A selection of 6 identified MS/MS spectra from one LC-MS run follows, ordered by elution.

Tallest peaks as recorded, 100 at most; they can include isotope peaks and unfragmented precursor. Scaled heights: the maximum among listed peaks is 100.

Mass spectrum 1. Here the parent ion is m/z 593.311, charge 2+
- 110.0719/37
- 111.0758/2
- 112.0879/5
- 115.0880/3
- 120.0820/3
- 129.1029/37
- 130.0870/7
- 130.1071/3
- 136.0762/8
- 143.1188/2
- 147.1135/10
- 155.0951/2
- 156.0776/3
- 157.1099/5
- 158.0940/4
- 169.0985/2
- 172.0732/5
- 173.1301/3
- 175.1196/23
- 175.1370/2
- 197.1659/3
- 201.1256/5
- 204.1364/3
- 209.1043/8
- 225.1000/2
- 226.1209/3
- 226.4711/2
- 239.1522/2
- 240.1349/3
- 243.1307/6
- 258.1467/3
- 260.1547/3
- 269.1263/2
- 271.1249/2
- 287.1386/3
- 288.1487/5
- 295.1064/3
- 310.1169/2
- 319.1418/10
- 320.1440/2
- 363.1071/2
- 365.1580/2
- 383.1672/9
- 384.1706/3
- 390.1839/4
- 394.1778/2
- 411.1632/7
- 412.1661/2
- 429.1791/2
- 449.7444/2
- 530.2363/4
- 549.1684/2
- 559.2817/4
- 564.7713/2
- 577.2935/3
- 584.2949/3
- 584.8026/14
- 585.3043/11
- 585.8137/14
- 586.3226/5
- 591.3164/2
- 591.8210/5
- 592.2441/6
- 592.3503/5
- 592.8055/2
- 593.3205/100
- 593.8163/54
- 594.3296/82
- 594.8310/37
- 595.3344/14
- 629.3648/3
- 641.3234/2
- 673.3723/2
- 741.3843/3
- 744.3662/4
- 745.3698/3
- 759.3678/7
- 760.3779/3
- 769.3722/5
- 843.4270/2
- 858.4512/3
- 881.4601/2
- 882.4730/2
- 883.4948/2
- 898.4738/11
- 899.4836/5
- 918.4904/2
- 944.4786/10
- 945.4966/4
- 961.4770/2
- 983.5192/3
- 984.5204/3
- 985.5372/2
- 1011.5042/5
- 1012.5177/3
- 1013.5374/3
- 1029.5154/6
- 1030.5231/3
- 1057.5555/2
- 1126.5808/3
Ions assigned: 175.1196: y1 +R; 673.3723: y5; 898.4738: y7 +PQ; 449.7444: y7²⁺; 1029.5154: y8 +M; 288.1487: b2 +RM; 641.3234: b5 +PQQ; 769.3722: b6 +Q; 882.4730: b7 +L; 1011.5042: b8 +E; 157.1099: y1-H2O; 158.0940: y1-NH3; 287.1386: y2-NH3; 881.4601: y7-NH3; 271.1249: b2-NH3; 260.1547: a2; 741.3843: a6; 584.2949: parent-H2O²⁺; 584.8026: parent-NH3²⁺; 112.0879: immonium R-NH3; 585.3043: parent-NH3²⁺+i; 899.4836: y7+i; 1030.5231: y8+i
Best hit: RMPQQQLER 99%
Order taken from the database: P3-Q4

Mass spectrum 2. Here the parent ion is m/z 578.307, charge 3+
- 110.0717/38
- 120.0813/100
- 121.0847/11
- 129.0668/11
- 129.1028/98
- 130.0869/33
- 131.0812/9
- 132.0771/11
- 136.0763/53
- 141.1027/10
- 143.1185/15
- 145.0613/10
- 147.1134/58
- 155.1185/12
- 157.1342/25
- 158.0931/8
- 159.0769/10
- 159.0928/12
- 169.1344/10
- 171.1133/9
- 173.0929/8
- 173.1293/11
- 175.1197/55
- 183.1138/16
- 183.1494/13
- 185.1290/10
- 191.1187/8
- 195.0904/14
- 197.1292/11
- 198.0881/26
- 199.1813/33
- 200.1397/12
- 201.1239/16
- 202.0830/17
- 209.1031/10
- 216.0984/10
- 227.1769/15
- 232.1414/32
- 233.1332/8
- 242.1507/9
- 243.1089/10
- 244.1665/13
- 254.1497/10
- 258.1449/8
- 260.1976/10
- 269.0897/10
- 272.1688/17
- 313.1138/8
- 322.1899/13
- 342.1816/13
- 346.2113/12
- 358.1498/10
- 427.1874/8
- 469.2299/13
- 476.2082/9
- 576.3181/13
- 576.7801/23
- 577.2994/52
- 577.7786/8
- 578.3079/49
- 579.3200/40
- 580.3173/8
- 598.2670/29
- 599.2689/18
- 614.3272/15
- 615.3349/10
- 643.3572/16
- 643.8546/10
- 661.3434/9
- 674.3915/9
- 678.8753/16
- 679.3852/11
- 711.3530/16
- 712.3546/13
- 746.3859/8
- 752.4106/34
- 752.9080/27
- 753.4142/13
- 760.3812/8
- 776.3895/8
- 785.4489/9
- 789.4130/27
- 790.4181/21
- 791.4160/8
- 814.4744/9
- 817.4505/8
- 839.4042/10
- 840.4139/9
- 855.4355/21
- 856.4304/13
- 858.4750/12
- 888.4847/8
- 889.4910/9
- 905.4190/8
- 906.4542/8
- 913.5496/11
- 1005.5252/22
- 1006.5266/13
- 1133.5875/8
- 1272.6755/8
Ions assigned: 147.1134: y1 +K; 817.4505: y7; 1005.5252: y9 +ST; 1133.5875: y10 +Q; 145.0613: b2 +GS; 216.0984: b3 +A; 129.1028: y1-H2O; 130.0869: y1-NH3; 198.0881: b3-H2O; 578.3079: parent³⁺; 1006.5266: y9+i
Best hit: GSALSALQSTNEEIGKK 90%
Order taken from the database: G1-S2, L4-L7, S9-T10, N11-K16

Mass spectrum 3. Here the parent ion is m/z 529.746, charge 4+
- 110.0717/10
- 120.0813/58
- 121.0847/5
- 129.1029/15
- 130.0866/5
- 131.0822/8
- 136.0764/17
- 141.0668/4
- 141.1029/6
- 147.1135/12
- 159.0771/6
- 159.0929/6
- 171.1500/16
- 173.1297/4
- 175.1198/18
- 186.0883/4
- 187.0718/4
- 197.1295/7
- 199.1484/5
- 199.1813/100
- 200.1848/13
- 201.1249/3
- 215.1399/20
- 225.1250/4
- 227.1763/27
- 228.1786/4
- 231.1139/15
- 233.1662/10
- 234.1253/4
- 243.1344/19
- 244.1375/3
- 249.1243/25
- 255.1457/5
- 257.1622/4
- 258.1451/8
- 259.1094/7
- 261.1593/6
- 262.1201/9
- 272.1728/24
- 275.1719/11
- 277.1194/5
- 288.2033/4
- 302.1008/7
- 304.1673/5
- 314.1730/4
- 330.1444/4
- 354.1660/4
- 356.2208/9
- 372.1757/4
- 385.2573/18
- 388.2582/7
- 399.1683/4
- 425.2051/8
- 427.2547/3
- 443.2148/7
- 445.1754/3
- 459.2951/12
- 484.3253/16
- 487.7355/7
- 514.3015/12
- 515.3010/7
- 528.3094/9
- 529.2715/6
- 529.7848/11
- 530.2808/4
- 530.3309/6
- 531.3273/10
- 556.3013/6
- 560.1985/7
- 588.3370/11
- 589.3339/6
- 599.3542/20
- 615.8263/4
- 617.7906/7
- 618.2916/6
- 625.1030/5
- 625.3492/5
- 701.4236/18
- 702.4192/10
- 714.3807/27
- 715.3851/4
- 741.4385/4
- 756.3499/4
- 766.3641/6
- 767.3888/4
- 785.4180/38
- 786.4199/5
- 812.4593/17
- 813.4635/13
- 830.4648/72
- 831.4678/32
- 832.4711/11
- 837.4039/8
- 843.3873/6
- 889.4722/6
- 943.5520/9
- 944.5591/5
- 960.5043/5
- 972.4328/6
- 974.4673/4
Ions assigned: 175.1198: y1 +R; 766.3641: y5; 837.4039: y6 +A; 974.4673: y7 +H; 487.7355: y7²⁺; 617.7906: y9²⁺ +PY; 262.1201: b2 +FN; 767.3888: b7; 234.1253: a2; 110.0717: immonium H; 120.0813: immonium F; 136.0764: immonium Y; 121.0847: immonium F+i; 618.2916: y9²⁺+i
Best hit: FNFLSASDPYHAYYQHR 99%
Order taken from the database: F1-N2, F3-S7, P9-Y10, Y13-H16

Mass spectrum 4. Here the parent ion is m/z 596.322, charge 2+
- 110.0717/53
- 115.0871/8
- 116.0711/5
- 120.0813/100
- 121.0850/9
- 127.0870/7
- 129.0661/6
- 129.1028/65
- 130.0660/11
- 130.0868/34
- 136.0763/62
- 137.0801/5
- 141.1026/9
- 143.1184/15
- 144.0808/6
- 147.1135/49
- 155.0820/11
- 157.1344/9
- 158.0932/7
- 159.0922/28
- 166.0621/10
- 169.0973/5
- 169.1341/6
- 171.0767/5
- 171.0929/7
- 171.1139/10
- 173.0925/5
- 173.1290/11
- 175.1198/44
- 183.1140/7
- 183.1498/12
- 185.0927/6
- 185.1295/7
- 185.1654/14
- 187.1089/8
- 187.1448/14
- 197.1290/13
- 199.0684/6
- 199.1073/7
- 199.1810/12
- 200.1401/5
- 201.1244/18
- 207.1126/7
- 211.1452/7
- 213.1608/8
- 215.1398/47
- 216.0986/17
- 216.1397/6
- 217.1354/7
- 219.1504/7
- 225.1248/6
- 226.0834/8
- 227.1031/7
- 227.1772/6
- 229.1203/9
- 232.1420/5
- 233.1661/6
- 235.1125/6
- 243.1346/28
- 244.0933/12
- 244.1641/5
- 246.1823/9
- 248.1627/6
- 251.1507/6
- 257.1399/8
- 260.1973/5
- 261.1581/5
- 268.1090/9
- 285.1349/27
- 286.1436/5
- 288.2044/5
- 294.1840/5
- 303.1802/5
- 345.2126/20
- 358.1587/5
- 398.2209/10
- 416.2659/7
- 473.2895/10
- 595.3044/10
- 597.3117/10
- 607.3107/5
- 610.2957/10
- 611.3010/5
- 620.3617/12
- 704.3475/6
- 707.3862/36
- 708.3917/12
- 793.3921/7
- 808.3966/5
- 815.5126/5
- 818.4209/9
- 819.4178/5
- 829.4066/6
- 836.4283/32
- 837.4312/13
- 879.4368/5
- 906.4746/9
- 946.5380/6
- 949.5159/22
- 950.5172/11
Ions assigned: 175.1198: y1 +R; 288.2044: y2 +L; 416.2659: y3 +Q; 473.2895: y4 +G; 620.3617: y5 +F; 707.3862: y6 +S; 836.4283: y7 +E; 949.5159: y8 +L; 243.1346: b2 +EL; 158.0932: y1-NH3; 818.4209: y7-H2O; 225.1248: b2-H2O; 215.1398: a2; 120.0813: immonium F; 121.0850: immonium F+i; 708.3917: y6+i; 819.4178: y7-H2O+i; 837.4312: y7+i; 950.5172: y8+i
Best hit: ELLESFGQLR 99%
Order taken from the database: E1-L2

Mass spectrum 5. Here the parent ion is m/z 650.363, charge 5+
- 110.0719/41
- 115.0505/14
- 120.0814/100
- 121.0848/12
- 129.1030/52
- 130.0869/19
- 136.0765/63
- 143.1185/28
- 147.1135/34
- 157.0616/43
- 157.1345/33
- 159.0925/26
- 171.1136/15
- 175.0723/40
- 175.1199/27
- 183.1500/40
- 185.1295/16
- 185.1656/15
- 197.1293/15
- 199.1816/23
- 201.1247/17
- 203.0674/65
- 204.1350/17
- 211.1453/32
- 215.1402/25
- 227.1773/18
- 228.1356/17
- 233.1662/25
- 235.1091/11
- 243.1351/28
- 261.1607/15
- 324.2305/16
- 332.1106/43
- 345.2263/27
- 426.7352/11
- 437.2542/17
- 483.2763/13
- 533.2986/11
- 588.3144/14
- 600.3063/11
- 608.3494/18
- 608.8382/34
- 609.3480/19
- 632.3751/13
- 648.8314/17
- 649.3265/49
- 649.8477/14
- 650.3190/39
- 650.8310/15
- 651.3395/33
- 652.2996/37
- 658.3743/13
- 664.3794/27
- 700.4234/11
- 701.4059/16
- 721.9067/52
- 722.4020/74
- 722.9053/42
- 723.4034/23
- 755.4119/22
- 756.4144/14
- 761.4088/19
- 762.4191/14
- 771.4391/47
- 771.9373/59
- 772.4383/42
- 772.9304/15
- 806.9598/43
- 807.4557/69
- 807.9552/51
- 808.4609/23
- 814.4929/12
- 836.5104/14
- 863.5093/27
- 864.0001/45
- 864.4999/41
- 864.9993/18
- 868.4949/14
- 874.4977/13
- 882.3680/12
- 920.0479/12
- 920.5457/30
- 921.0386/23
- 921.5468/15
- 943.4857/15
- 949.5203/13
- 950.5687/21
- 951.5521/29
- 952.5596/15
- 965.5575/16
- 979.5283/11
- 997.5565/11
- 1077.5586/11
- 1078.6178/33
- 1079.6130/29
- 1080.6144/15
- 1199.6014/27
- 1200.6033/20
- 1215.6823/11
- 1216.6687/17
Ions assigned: 175.1199: y1 +R; 345.2263: y3 +GL; 700.4234: y6 +IQN; 950.5687: y8 +HL; 1078.6178: y9 +Q; 1215.6823: y10 +H; 608.3494: y10²⁺; 721.9067: y13²⁺ +GAV; 771.4391: y14²⁺ +V; 806.9598: y15²⁺ +A; 863.5093: y16²⁺ +L; 920.0479: y17²⁺ +L; 203.0674: b2 +SD; 332.1106: b3 +E; 1199.6014: b11; 600.3063: b11²⁺; 175.0723: a2; 228.1356: internal-AVG; 324.2305: internal-IPI; 110.0719: immonium H; 722.4020: y13²⁺+i; 722.9053: y13²⁺+2i; 723.4034: y13²⁺+3i; 771.9373: y14²⁺+i; 772.4383: y14²⁺+2i; 807.4557: y15²⁺+i; 807.9552: y15²⁺+2i; 808.4609: y15²⁺+3i; 1079.6130: y9+i; 1080.6144: y9+2i; 1200.6033: b11+i
Best hit: SDELEATRPSIPILLAVGAVHQHLIQNGLR 99%
Order taken from the database: S1-D2, L4-I11, P12-I13, G18-V20, H23-L24, I25-N27, G28-L29

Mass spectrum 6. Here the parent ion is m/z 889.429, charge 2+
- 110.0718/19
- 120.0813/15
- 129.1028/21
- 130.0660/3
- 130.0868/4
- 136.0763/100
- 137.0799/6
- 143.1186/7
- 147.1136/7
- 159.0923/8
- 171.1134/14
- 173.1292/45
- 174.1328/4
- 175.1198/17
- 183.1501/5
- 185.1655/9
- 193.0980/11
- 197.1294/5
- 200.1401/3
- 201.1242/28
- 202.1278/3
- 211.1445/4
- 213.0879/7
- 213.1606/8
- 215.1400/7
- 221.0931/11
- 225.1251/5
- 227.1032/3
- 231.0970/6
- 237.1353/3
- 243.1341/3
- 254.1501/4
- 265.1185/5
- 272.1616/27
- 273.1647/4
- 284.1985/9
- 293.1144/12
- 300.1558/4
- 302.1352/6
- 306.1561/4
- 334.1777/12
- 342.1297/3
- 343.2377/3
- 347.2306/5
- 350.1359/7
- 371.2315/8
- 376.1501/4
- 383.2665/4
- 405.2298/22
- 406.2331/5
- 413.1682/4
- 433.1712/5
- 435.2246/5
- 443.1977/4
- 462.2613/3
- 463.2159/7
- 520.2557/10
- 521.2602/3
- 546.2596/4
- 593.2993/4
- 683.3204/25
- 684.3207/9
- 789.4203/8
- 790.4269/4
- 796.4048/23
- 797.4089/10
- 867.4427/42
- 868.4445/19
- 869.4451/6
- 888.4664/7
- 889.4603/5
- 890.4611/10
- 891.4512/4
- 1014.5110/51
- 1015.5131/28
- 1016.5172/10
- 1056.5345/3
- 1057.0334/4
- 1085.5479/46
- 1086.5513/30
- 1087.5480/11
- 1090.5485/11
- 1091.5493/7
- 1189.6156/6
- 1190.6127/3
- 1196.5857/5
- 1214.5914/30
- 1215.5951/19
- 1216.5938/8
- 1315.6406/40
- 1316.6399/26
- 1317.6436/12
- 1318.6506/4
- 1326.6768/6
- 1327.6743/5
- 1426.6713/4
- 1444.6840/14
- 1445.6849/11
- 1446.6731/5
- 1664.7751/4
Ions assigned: 175.1198: y1 +R; 405.2298: y3 +VM; 520.2557: y4 +D; 683.3204: y5 +Y; 796.4048: y6 +I; 867.4427: y7 +A; 1014.5110: y8 +F; 1085.5479: y9 +A; 1214.5914: y10 +E; 1315.6406: y11 +T; 1444.6840: y12 +E; 1664.7751: y14 +GY; 171.1134: b2 +LG; 334.1777: b3 +Y; 463.2159: b4 +E; 1196.5857: y10-H2O; 1426.6713: y12-H2O; 546.2596: b5-H2O; 143.1186: a2; 435.2246: a4; 193.0980: internal-GY-CO; 213.0879: internal-ET-H2O; 221.0931: internal-GY; 231.0970: internal-ET; 265.1185: internal-YE-CO; 293.1144: internal-YE; 302.1352: internal-TEA; 350.1359: internal-GYE; 120.0813: immonium F; 136.0763: immonium Y; 137.0799: immonium Y+i; 406.2331: y3+i; 521.2602: y4+i; 684.3207: y5+i; 797.4089: y6+i; 868.4445: y7+i; 869.4451: y7+2i; 1015.5131: y8+i; 1016.5172: y8+2i; 1086.5513: y9+i; 1087.5480: y9+2i; 1215.5951: y10+i; 1216.5938: y10+2i; 1316.6399: y11+i; 1317.6436: y11+2i; 1318.6506: y11+3i; 1445.6849: y12+i
Best hit: LGYETEAFAIYDVMR 99%
Order taken from the database: V13-M14
Probably co-isolated: TVAVIVLDGWGEAKPNEFNAIHVAETPVMDSLK/4 at m/z 888.47, with 147.1136: y1; 201.1242: b2; 272.1616: b3; 347.2306: y3; 371.2315: b4; 462.2613: y4; 593.2993: y5; 789.4203: y7; 1090.5485: y10; 1189.6156: y11; 1326.6768: y12

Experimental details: Digest: trypsin. Ions fragmented via HCD.